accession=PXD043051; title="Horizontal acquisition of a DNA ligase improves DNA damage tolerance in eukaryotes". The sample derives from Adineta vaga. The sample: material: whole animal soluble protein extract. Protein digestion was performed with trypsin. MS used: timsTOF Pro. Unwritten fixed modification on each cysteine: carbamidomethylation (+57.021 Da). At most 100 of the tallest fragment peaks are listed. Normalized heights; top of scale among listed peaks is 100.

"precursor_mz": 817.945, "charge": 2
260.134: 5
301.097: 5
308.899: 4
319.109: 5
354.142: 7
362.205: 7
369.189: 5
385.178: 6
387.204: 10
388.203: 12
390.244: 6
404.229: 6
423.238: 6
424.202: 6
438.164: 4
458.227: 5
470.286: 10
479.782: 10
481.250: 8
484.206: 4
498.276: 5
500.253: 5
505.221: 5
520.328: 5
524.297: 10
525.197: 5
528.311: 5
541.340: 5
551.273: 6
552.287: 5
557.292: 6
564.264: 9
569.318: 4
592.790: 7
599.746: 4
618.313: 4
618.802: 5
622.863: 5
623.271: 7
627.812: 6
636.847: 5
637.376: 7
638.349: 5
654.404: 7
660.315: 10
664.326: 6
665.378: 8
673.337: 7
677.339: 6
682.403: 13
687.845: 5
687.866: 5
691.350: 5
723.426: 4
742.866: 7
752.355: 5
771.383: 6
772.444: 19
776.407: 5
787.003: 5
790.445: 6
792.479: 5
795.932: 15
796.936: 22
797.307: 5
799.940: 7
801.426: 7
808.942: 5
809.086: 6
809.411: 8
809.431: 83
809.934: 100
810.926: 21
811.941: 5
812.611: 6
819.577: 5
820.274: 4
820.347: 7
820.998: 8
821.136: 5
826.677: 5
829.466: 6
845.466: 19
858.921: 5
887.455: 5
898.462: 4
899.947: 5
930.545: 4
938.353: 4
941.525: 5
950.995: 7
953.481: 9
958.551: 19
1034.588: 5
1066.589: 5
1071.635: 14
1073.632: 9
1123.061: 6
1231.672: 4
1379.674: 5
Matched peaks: 404.229 y4, 564.264 y5, 677.339 y6, 953.481 y8, 1066.589 y9, 498.276 b4, 569.318 b5, 682.403 b6, 845.466 b7, 423.238 b7^2, 958.551 b8, 479.782 b8^2, 1071.635 b9, 1231.672 b10, 387.204 y4-17, 660.315 y6-17, 481.250 b4-17, 552.287 b5-17, 665.378 b6-17, 941.525 b8-17, 470.286 a4, 654.404 a6, 808.942 parent-18^2, 809.431 parent-17^2, 301.097 CTG-18 internal, 319.109 CTG internal, 390.244 LYL internal, 809.934 parent-17^2 iso1
Assignment: RVNQALYLICTGAR - 50% or RVNQALYLLCTGAR - 50%
Leucine and isoleucine cannot be told apart here.